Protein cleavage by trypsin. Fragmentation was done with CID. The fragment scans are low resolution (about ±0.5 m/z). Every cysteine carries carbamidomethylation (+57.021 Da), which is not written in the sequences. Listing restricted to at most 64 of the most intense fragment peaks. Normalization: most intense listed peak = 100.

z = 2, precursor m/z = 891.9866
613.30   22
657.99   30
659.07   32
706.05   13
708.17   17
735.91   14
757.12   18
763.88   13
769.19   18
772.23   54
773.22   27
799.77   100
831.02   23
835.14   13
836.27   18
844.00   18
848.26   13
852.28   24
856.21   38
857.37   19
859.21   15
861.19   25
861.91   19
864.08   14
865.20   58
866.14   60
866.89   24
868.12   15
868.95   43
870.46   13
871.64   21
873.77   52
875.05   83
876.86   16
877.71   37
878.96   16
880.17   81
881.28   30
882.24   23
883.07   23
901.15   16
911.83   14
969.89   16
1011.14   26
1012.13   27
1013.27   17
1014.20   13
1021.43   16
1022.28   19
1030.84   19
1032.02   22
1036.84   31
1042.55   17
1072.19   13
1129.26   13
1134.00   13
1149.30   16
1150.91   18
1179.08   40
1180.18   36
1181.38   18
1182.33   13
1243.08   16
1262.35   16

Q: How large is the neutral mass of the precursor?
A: 1781.959 Da; that is (m/z − 1.00728) times 2.

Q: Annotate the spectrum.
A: 657.99: y5 | 769.19: b7 | 772.23: y6 | 773.22: y6 13C | 901.15: y7 | 1129.26: y9

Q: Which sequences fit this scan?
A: {"SLIQVLDLENPDLWK": 0.99}

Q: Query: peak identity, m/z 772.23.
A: m/z 772.23: y6, the last 6 residues (NPDLWK), charge 1+.

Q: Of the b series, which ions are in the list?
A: b7.

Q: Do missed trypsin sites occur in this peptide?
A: Missed cleavages: none.